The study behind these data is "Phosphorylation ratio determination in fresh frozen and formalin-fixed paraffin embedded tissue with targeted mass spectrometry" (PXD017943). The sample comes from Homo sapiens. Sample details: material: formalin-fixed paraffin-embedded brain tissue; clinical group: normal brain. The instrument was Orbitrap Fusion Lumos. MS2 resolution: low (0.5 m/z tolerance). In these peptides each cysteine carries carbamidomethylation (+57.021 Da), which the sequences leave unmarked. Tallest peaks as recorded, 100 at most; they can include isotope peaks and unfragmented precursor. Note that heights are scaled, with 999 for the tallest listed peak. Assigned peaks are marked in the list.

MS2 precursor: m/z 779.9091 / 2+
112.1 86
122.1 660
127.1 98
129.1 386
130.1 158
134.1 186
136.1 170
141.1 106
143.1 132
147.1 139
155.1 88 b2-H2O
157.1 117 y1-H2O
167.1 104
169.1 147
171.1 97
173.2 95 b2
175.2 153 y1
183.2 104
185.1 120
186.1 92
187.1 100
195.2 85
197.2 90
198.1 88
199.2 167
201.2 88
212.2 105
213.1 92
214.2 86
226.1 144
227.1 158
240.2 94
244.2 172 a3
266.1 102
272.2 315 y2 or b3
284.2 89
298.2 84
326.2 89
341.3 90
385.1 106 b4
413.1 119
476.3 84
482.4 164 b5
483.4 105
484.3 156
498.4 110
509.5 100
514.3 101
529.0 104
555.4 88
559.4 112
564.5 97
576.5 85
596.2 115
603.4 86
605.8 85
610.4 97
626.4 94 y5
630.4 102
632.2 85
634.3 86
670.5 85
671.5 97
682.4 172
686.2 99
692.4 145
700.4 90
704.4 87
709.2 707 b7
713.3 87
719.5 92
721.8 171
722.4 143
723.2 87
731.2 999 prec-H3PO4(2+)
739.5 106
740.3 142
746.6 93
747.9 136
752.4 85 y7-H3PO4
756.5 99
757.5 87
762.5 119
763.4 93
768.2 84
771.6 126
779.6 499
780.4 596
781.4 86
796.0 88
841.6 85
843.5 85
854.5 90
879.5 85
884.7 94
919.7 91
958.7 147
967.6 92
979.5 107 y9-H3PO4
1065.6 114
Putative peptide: TAVIPINGS[Phospho]PRTPR (confidence 0.55); else TAVIPINGSPRT[Phospho]PR (confidence 0.45)
These differ only in where the modification sits.
Source protein: Retinoblastoma-associated protein (RB1, P06400)
Organism: Homo sapiens
Neutral mass: 1557.804 Da